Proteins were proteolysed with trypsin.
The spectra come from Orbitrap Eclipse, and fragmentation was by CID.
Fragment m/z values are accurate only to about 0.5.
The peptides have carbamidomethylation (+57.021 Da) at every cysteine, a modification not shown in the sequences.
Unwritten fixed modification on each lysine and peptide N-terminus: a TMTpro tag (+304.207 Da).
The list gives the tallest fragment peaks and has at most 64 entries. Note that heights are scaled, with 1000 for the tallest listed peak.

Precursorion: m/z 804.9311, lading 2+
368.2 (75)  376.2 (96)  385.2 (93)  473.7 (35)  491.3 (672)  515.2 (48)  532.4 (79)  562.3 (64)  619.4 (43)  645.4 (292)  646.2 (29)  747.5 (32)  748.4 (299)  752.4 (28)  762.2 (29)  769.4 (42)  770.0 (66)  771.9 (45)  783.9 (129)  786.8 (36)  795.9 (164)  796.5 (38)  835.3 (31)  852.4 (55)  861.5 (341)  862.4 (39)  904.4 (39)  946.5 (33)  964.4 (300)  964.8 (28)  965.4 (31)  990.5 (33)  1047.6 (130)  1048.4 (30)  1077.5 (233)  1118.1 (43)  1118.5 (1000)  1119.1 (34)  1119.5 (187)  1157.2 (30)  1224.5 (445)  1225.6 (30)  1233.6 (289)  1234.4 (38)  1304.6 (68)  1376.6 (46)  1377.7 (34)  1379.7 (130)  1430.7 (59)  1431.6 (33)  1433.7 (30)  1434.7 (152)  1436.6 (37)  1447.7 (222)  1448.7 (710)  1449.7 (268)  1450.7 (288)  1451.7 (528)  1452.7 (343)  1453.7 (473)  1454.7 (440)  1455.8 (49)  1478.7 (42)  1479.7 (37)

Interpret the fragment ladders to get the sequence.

Taking the precursor at m/z 804.9311 with its charge of 2+, we get a neutral mass of 1607.848 Da.

Start at 19.018 (water plus a proton) and follow the y series from the C-terminus:
y ion 385.2: +366.2 = an unresolved gap
y ion 532.4: +147.2 = F
y ion 645.4: +113.0 = L/I
y ion 861.5: +216.1 = perhaps D + T, or E + S (order unknown)
y ion 990.5: +129.0 = E
y ion 1047.6: +57.1 = G
y ion 1118.5: +70.9 = A
y ion 1233.6: +115.1 = D
From the final y ion to the whole peptide (MH+): 375.3 = A with the terminal +304.21

Here is the b series, read from the N-terminus and starting from a proton (1.007):
b1 376.2: +375.2 = A with the terminal +304.21
b2 491.3: +115.1 = D
b3 562.3: +71.0 = A
b4 619.4: +57.1 = G
b5 748.4: +129.0 = E
b6 835.3: +86.9 = S
b7 964.4: +129.1 = E
b8 1077.5: +113.1 = L/I
b9 1224.5: +147.0 = F
b11 1434.7: +210.2 = perhaps L/I + P (order unknown)
Step from the final b ion to the whole peptide (MH+ - H2O): 156.1 = R

That gives ADAGESELF[210.2]R; these steps do not settle the rest. Each L may be isoleucine.

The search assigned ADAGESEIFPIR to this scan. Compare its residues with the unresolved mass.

- PI: calculated 210.137, observed 210.2
Its calculated mass is 1607.848 Da, and the precursor gives 1607.848.

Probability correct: 0.99
Fragment assignments:
368.2	y3-NH3
376.2	b1
385.2	y3
491.3	b2
532.4	y4
562.3	b3
619.4	b4
645.4	y5
646.2	y5 isotope
748.4	b5
795.9	parent-H2O++
835.3	b6
861.5	y7
862.4	y7 isotope
946.5	b7-H2O
964.4	b7
990.5	y8
1047.6	y9
1048.4	y9 isotope
1077.5	b8
1118.5	y10
1224.5	b9
1225.6	b9 isotope
1233.6	y11
1234.4	y11 isotope
1434.7	b11